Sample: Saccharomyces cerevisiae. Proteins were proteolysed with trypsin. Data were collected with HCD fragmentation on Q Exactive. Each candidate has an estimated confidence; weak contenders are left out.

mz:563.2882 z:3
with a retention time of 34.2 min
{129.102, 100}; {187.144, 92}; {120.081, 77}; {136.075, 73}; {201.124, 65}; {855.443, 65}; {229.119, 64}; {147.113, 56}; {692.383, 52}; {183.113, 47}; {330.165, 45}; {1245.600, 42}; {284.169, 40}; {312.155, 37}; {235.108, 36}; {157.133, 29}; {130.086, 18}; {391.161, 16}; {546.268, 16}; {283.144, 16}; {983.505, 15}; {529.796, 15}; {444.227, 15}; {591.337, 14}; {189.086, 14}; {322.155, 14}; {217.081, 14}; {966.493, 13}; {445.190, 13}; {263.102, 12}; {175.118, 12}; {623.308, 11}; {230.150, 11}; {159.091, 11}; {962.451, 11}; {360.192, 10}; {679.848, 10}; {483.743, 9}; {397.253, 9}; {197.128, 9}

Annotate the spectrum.
147.113 is y1 +K, 284.169 is y2 +H, 397.253 is y3 +L, 591.337 is y5 +GH, 692.383 is y6 +T, 855.443 is y7 +Y, 983.505 is y8 +Q, 1245.600 is y10 +DF, 623.308 is y10²⁺, 679.848 is y11²⁺ +I, 229.119 is b2 +LD, 330.165 is b3 +T, 129.102 is y1-H2O, 130.086 is y1-NH3, 483.743 is y8-NH3²⁺, 312.155 is b3-H2O, 201.124 is a2, 189.086 is int(DT-CO), 217.081 is int(DT), 235.108 is int(DF-CO), 263.102 is int(DF), 391.161 is int(DFQ), 445.190 is int(DTID), 120.081 is immonium F, 136.075 is immonium Y

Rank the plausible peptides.
LDTIDFQYTGHLHK [secure, 99%]

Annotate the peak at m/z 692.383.
m/z 692.383, ion y6, the last 6 residues (TGHLHK), charge 1+.

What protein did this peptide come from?
UBP3-associated protein BRE5 (BRE5, P53741), residues 83 to 96.

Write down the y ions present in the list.
y1, y2, y3, y5, y6, y7, y8, y10 and y11.

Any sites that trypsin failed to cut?
None present.